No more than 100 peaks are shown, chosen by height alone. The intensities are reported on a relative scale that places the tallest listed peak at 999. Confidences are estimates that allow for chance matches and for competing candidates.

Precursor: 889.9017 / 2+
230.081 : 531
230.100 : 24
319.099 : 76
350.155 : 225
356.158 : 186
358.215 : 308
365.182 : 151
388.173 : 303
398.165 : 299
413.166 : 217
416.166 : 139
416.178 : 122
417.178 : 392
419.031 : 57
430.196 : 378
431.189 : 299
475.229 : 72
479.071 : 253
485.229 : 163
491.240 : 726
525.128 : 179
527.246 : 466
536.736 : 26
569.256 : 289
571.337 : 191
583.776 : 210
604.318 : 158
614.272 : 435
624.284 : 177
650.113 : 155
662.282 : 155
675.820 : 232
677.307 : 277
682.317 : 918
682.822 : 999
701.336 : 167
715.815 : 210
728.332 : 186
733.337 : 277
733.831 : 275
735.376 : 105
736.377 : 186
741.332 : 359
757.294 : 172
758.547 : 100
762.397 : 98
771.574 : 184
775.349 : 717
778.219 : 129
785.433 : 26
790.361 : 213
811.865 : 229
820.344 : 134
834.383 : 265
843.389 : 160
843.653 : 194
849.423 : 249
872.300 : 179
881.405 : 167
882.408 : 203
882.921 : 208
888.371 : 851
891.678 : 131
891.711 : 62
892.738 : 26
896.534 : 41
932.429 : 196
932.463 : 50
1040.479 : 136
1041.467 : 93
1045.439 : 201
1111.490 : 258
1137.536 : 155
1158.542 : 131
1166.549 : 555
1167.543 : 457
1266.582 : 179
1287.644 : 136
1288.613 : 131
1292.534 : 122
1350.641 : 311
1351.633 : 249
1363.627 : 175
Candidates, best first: {"GTAGEPEVM[+15.9949]ESALEGTGK": 0.90}
Chemical formula: C72H119N19O31S
Error: -8.5 ppm
Explained intensity: 26%
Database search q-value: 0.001
Species: Bos taurus
Residues whose order the peaks leave open: G1-A3, G4-E5, M9-E10, S11-A12, E14-K18
Identified fragments: 682.822 y13++ isotope | 682.317 y13++ | 491.240 y5 | 775.349 y15++ | 741.332 b8 | 398.165 b5-H2O | 413.166 internal GEPE | 1266.582 y12 | 1363.627 y13 | 604.318 y6 | 1137.536 y11 | 416.178 b5 | 762.397 y8

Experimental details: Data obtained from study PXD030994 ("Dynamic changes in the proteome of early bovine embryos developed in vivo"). Sample: Bos taurus. Conditions of this sample: strain: Holstein (donor dams); material: pooled embryos; setting: developed in vivo; time: blastocyst. Enzyme: trypsin. Recorded on timsTOF Pro.